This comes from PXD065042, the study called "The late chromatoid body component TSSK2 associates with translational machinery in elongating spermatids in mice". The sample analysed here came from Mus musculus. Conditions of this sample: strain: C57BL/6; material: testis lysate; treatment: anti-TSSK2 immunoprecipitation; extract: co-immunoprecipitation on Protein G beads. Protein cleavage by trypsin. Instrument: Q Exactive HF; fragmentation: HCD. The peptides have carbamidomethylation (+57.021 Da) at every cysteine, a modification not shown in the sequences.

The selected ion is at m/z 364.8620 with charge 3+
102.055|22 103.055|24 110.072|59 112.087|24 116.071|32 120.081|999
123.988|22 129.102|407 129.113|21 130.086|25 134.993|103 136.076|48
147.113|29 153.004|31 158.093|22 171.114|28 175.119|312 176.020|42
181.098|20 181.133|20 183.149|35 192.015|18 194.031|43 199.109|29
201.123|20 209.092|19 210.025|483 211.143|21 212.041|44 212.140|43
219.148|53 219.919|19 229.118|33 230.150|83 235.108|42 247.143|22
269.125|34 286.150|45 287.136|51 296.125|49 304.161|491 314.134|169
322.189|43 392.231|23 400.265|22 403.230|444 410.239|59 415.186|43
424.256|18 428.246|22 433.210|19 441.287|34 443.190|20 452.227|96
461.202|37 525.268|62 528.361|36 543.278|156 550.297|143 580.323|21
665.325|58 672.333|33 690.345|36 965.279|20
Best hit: KTPTDFVER
Certainty: 0.99
Could also be: -
Mass error: +2.8 ppm
Explained intensity: 64%
Backbone bonds with an ion: 6 of 8
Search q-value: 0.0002
Neutral mass: 1091.564 Da
Residues whose order the peaks leave open: K1-T2, P3-T4
Annotation:
imm. F	120.081
y2	304.161
y3	403.230
y1	175.119
PTD internal	314.134
b5	543.278
y4	550.297
b2	230.150
b5-H2O	525.268
b4-H2O	410.239
y5	665.325
FV-CO internal	219.148
y2-NH3	287.136
PTD-H2O internal	296.125
y2-H2O	286.150
b2-H2O	212.140
PTDF internal	461.202
b6	690.345
b6-H2O	672.333
VE internal	229.118
TP internal	199.109
TP-CO internal	171.114
imm. R-NH3	112.087
FV internal	247.143
y1-NH3	158.093
b4	428.246
imm. E	102.055
imm. R	129.113
VE-CO internal	201.123
TP-H2O internal	181.098